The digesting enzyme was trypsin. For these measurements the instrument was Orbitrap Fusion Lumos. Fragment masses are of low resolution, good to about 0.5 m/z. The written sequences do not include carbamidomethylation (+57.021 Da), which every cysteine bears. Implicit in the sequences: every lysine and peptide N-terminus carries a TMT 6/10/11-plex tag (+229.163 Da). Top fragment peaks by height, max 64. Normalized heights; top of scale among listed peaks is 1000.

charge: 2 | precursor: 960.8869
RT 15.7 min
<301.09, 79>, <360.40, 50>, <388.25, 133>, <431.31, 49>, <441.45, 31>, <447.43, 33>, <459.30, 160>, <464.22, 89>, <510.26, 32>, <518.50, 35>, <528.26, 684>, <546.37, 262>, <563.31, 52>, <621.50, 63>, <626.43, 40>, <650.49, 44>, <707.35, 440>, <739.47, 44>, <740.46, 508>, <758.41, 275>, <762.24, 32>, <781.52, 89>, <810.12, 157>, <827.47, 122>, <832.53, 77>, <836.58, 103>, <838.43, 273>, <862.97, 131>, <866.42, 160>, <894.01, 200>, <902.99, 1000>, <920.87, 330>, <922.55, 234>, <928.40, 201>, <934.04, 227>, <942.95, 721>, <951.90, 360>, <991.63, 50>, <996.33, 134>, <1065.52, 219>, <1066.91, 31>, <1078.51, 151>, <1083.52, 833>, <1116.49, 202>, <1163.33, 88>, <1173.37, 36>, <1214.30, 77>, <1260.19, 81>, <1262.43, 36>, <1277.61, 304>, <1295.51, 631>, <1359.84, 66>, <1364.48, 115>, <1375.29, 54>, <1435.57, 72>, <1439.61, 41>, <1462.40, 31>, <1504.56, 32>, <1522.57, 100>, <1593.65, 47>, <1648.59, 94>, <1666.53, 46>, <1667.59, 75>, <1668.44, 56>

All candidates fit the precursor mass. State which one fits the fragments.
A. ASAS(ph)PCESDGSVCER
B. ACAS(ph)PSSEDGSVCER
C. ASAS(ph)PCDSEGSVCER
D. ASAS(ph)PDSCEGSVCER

It's D: ASAS(ph)PDSCEGSVCER. b and y ions matched in the spectrum: 11 for A, 6 for B, 12 for C and 15 for D.

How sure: high, 90%
Alternatives: ASASPDS(ph)CEGSVCER: very low, 10%
Interpreted peaks, assuming the first: {"1083.52": "y9", "528.26": "b4-H3PO4", "1295.51": "y11", "740.46": "b6-H3PO4", "707.35": "y6", "951.90": "precursor-H2O^2", "758.41": "y13-H2O^2", "838.43": "b6", "1065.52": "y9-H2O", "1116.49": "b9-H3PO4", "459.30": "b3", "996.33": "y8", "388.25": "b2", "827.47": "b7-H3PO4", "1364.48": "y12-H3PO4", "1522.57": "y14-H3PO4", "1648.59": "b14-H3PO4", "464.22": "y3", "301.09": "b1", "1435.57": "y13-H3PO4", "563.31": "y4", "360.40": "a2", "431.31": "a3", "650.49": "y5", "1439.61": "b12-H2O", "626.43": "b4", "1462.40": "y12"}